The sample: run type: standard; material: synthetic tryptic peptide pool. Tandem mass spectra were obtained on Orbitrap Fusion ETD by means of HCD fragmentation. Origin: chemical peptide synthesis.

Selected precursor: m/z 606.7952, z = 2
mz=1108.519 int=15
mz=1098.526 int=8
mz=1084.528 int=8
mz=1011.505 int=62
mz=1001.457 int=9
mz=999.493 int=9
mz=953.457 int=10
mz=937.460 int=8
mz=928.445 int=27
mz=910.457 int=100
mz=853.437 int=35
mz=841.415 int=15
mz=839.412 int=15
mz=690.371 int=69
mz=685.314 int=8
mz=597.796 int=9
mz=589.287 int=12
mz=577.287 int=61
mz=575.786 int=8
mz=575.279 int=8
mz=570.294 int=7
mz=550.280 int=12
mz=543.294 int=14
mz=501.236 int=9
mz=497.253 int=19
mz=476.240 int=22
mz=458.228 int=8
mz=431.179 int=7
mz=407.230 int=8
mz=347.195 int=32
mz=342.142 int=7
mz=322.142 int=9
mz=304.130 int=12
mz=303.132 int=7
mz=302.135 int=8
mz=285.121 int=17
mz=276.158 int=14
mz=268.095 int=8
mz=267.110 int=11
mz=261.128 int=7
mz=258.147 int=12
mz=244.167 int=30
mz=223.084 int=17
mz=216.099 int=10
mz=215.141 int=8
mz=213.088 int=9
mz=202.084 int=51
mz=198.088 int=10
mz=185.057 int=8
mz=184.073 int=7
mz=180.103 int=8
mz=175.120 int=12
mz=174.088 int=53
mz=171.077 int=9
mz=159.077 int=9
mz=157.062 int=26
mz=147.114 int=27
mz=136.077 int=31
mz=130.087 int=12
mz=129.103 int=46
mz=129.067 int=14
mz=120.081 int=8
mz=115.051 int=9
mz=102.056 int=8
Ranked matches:
#1 NSTGYLTEAEK (0.99)
PTMs: none
Formula: C51H81N13O21
Monoisotopic mass: 1211.5670 Da
Precursor mass error: +7.3 ppm
Bond coverage: 9 of 10
Order taken from the database: N1-S2
Annotation: 147.114 [y1 +K]; 276.158 [y2 +E]; 347.195 [y3 +A]; 476.240 [y4 +E]; 577.287 [y5 +T]; 690.371 [y6 +L]; 853.437 [y7 +Y]; 910.457 [y8 +G]; 1011.505 [y9 +T]; 202.084 [b2 +NS]; 303.132 [b3 +T]; 129.103 [y1-H2O]; 130.087 [y1-NH3]; 258.147 [y2-H2O]; 458.228 [y4-H2O]; 497.253 [y9-H2O^2+]; 184.073 [b2-H2O]; 185.057 [b2-NH3]; 285.121 [b3-H2O]; 342.142 [b4-H2O]; 174.088 [a2]; 159.077 [int TG]; 215.141 [int LT]; 302.135 [int TEA]; 304.130 [int TGY-H2O]; 322.142 [int TGY]; 431.179 [int TEAE]; 102.056 [imm. E]; 136.077 [imm. Y]